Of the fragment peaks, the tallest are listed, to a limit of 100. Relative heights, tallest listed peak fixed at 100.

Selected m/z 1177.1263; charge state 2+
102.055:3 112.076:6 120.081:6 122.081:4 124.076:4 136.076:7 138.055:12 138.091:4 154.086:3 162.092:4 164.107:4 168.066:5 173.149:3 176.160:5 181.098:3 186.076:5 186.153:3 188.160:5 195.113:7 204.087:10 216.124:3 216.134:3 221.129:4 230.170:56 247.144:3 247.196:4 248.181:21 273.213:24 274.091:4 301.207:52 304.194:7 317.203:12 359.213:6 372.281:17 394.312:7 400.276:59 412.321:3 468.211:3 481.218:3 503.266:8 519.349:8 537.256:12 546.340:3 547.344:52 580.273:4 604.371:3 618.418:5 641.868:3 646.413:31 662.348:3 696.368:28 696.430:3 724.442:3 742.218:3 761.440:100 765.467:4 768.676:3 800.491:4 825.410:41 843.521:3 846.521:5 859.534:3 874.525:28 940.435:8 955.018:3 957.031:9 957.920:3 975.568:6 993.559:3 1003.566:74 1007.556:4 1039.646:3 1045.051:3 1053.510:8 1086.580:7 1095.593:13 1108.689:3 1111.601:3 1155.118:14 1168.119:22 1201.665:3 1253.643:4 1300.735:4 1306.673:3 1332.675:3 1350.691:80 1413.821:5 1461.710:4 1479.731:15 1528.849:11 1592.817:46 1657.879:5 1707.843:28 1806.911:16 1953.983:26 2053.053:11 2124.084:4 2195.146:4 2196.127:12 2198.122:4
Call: [TMT6plex]-AVFVDLEPTVIDEVRTGTY
Posterior probability: 99%
Alternative assignments: none in contention
Mods: a TMT 6/10/11-plex tag on the N-terminus
Formula: C104[13C]4H170N23[15N]O34
Calculated monoisotopic mass: 2352.2416 Da
Error: -1.5 ppm
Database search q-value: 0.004
Neutral mass: 2352.238 Da
Residues whose order the peaks leave open: V14-R15, G17-Y19
Ion assignments: 102.055 is imm. E; 120.081 is imm. F; 136.076 is imm. Y; 230.170 is intact tag; 247.144 is int. VF; 273.213 is a1; 301.207 is b1; 372.281 is a2; 400.276 is b2; 519.349 is a3; 547.344 is b3; 580.273 is y5-NH3; 618.418 is a4; 646.413 is b4; 696.368 is y6; 761.440 is b5; 825.410 is y7; 874.525 is b6; 940.435 is y8; 957.031 is b15++; 975.568 is a7; 1003.566 is b7; 1007.556 is b16++; 1168.119 is prec-H2O++; 1201.665 is b9; 1253.643 is y11; 1300.735 is b10; 1332.675 is y12-H2O; 1350.691 is y12; 1413.821 is b11; 1461.710 is y13-H2O; 1479.731 is y13; 1528.849 is b12; 1592.817 is y14; 1657.879 is b13; 1707.843 is y15; 1806.911 is y16; 1953.983 is y17; 2053.053 is y18

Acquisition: Sampled organism(s): Homo sapiens. Conditions of this sample: strain: SK-MEL-5; material: melanoma cells. Protease used: trypsin. MS/MS on Orbitrap Exploris 480, fragmentation by HCD.